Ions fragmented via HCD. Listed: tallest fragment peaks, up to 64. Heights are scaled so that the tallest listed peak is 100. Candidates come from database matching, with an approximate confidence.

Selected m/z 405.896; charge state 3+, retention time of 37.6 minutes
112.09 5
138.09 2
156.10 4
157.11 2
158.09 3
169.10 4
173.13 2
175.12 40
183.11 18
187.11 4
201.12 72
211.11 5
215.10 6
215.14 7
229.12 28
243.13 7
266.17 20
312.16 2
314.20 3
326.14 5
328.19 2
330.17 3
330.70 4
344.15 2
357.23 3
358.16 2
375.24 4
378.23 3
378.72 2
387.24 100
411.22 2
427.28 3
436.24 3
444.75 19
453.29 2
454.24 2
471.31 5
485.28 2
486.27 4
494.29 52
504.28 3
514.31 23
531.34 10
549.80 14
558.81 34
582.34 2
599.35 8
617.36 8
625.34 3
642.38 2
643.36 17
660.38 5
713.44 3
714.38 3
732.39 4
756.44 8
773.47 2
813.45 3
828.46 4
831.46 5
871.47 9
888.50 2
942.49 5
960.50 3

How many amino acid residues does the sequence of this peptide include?
Length: 10 residues.

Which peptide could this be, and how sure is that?
VEVDLESIRR
Probability: 99%

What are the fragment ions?
112.09 is R-NH3 immonium, 157.11 is y1-H2O, 158.09 is y1-NH3, 175.12 is y1, 187.11 is internal VD-CO, 201.12 is a2, 211.11 is b2-H2O, 215.10 is internal VD, 215.14 is internal LE-CO, 229.12 is b2, 243.13 is internal LE, 266.17 is y4++, 312.16 is internal LES-H2O, 314.20 is y2-NH3, 326.14 is internal EVD-H2O, 328.19 is b3, 330.17 is internal LES, 330.70 is y5++, 344.15 is internal EVD, 357.23 is internal SIR, 358.16 is internal DLE, 378.23 is y6-H2O++, 378.72 is y6-NH3++, 387.24 is y6++, 427.28 is y3-NH3, 436.24 is y7-NH3++, 444.75 is y7++, 485.28 is y8-H2O++, 486.27 is internal ESIR, 494.29 is y8++, 514.31 is y4-NH3, 531.34 is y4, 549.80 is y9-H2O++, 558.81 is y9++, 642.38 is y5-H2O, 643.36 is y5-NH3, 660.38 is y5, 756.44 is y6-NH3, 773.47 is y6, 871.47 is y7-NH3, 888.50 is y7

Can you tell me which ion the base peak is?
m/z 387.24 is due to y6++, that is, the last 6 residues (LESIRR), charge 2+.

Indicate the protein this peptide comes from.
N-acetylgalactosaminyltransferase 7 (GALNT7, Q86SF2), residues 78 to 87.

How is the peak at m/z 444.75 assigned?
That peak, m/z 444.75, is y7++: the last 7 residues (DLESIRR), charge 2+.